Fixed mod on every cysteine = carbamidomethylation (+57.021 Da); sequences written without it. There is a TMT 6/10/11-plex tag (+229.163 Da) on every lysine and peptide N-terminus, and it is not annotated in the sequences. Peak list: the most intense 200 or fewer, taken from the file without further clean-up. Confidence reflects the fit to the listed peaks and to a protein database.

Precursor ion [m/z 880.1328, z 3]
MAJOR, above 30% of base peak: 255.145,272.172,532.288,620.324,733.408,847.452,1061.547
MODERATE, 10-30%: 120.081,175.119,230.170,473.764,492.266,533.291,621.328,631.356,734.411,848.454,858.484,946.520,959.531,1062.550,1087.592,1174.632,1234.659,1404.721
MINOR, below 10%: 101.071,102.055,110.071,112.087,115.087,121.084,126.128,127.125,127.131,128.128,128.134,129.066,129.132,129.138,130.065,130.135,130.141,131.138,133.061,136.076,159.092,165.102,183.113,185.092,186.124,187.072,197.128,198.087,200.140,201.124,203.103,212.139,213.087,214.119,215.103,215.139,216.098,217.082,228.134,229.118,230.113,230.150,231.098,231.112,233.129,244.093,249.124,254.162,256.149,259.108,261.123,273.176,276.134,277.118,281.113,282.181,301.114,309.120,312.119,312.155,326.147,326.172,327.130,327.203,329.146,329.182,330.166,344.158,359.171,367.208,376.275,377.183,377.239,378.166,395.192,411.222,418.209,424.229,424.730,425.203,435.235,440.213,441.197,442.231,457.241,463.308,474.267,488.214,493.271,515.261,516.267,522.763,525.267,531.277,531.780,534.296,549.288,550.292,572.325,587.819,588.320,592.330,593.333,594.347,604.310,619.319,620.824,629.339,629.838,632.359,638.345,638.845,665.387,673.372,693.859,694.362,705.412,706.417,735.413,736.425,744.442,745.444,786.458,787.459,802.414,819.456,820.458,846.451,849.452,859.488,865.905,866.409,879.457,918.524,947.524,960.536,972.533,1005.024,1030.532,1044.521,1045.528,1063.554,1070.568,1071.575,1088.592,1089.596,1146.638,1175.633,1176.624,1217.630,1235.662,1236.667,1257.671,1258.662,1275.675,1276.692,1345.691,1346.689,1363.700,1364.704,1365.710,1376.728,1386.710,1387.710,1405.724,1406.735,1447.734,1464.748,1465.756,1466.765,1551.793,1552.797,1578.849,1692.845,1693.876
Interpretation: FDGALNVDLTEFQTNLVPYPR 0.99
Modifications: only the fixed ones
Chemical formula: C118[13C]4H185N28[15N]O36
Calculated monoisotopic mass: 2637.3642 Da
Backbone bonds with an ion: 20 of 20
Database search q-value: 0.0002
Measured neutral mass: 2637.377 Da
Order not shown by the fragments: none
Fragment assignments:
101.071 imm Q
102.055 imm E
112.087 imm R-NH3
120.081 imm F
121.084 imm F M+1
126.128 reporter
127.125 reporter
127.131 reporter
128.128 reporter
128.134 reporter
129.066 GA internal
129.132 reporter
129.138 reporter
130.135 reporter
130.141 reporter
131.138 reporter
136.076 imm Y
175.119 y1
186.124 NV-CO internal
197.128 VP internal
198.087 TN-H2O internal
200.140 LN-CO internal
201.124 DL-CO internal
203.103 TE-CO internal
213.087 TE-H2O internal
214.119 NV internal
215.103 VD internal
215.139 LT internal
216.098 TN internal
228.134 LN internal
229.118 DL internal
230.113 QT internal
230.170 intact tag
231.098 TE internal
233.129 PY-CO internal
244.093 DGA internal
249.124 EF-CO internal
254.162 y2-H2O
255.145 y2-NH3
256.149 y2-NH3 M+1
259.108 EF-H2O internal
261.123 PY internal
272.172 y2
273.176 y2 M+1
276.134 FQ internal
277.118 EF internal
312.155 DLT-H2O internal
326.147 QTN-H2O internal
327.203 LNV internal
329.146 NVD internal
329.182 TNL internal
330.166 DLT internal
344.158 QTN internal
359.171 FQT-H2O internal
377.183 FQT internal
377.239 b1
378.166 TEF internal
418.209 y3-NH3
435.235 y3
442.231 LNVD internal
457.241 QTNL internal
492.266 b2
493.271 b2 M+1
515.261 y4-NH3
516.267 y4-NH3 M+1
531.277 b3-H2O
532.288 y4
533.291 y4 M+1
534.296 y4 M+2
549.288 b3
550.292 b3 M+1
592.330 a4
593.333 a4 M+1
620.324 b4
621.328 b4 M+1
631.356 y5
632.359 y5 M+1
705.412 a5
706.417 a5 M+1
733.408 b5
734.411 b5 M+1
735.413 b5 M+2
744.442 y6
745.444 y6 M+1
819.456 a6
820.458 a6 M+1
847.452 b6
848.454 b6 M+1
849.452 b6 M+2
858.484 y7
859.488 y7 M+1
918.524 a7
946.520 b7
947.524 b7 M+1
959.531 y8
960.536 y8 M+1
1044.521 b8-NH3
1045.528 b8-NH3 M+1
1061.547 b8
1062.550 b8 M+1
1063.554 b8 M+2
1070.568 y9-NH3
1071.575 y9-NH3 M+1
1087.592 y9
1088.592 y9 M+1
1089.596 y9 M+2
1146.638 a9
1174.632 b9
1175.633 b9 M+1
1217.630 y10-NH3
1234.659 y10
1235.662 y10 M+1
1236.667 y10 M+2
1257.671 b10-H2O
1275.675 b10
1345.691 y11-H2O
1346.689 y11-H2O M+1
1363.700 y11
1364.704 y11 M+1
1365.710 y11 M+2
1376.728 a11
1386.710 b11-H2O
1387.710 b11-H2O M+1
1404.721 b11
1405.724 b11 M+1
1406.735 b11 M+2
1447.734 y12-NH3
1464.748 y12
1465.756 y12 M+1
1466.765 y12 M+2
1551.793 b12
1552.797 b12 M+1
1692.845 y14

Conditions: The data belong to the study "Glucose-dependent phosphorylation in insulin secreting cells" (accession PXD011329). The sample material stems from Rattus norvegicus. Sample conditions: strain: INS-1E; material: cell lysate; medium: Krebs-Ringer bicarbonate HEPES buffer; extract: TiO2 phosphopeptide-enriched; multiplexed conditions: high glucose 16.7 mM and low glucose 2.5 mM at 5, 30 and 60 min. Proteins were digested with trypsin. Spectrometer: LTQ Orbitrap Elite.